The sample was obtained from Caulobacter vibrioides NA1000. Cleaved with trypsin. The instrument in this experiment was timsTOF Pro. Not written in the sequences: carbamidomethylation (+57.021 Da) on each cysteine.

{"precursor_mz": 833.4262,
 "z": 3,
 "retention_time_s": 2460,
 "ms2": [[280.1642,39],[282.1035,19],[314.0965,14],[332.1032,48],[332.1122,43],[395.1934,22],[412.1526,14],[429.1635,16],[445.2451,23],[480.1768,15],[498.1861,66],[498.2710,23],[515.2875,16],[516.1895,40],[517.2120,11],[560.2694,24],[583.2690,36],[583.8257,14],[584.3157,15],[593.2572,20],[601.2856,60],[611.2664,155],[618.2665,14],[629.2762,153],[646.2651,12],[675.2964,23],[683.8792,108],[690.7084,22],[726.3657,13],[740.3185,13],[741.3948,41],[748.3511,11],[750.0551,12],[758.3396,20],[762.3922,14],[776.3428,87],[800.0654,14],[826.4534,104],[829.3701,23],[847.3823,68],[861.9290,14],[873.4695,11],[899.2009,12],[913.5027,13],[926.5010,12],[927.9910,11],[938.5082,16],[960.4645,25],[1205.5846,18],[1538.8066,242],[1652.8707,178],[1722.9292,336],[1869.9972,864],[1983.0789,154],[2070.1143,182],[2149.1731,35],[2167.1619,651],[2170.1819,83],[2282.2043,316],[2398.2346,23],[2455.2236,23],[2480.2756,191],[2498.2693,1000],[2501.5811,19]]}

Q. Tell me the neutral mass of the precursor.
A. Taking the proton mass 1.00728 off the m/z and then multiplying by 3 gives 2497.257 Da.

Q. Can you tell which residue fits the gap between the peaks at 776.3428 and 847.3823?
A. The distance between the peaks is 71.0395, which fits the residue mass of alanine (A), 71.0371.

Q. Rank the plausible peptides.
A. TDDPSIFAIGDVTHRPLPLYDR 0.99

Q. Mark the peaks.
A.
ion	m/z
b3-H2O	314.0965
b3	332.1122
b4	429.1635
internal PSIF	445.2451
b5-H2O	498.1861
y8^2	515.2875
b5	516.1895
y9^2	583.8257
a6	601.2856
b6-H2O	611.2664
b6	629.2762
y11^2	683.8792
y12^2	741.3948
a7	748.3511
b7-H2O	758.3396
b7	776.3428
y14^2	826.4534
b8-H2O	829.3701
b8	847.3823
b16^2	861.9290
y7	873.4695
y16-H2O^2	926.5010
b9	960.4645
y13	1538.8066
y15	1722.9292
y16	1869.9972
y17	1983.0789
y18	2070.1143
y19-H2O	2149.1731
y19	2167.1619
y20	2282.2043
precursor	2498.2693

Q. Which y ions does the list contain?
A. y7, y8, y9, y11, y12, y13, y14, y15, y16, y17, y18, y19 and y20.

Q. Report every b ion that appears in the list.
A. b3, b4, b5, b6, b7, b8, b9 and b16.

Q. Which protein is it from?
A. Phenylpropionate dioxygenase ferredoxin reductase subunit (CCNA_03640, A0A0H3CFH7), residues 273 to 294.

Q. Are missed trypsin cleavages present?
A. None present.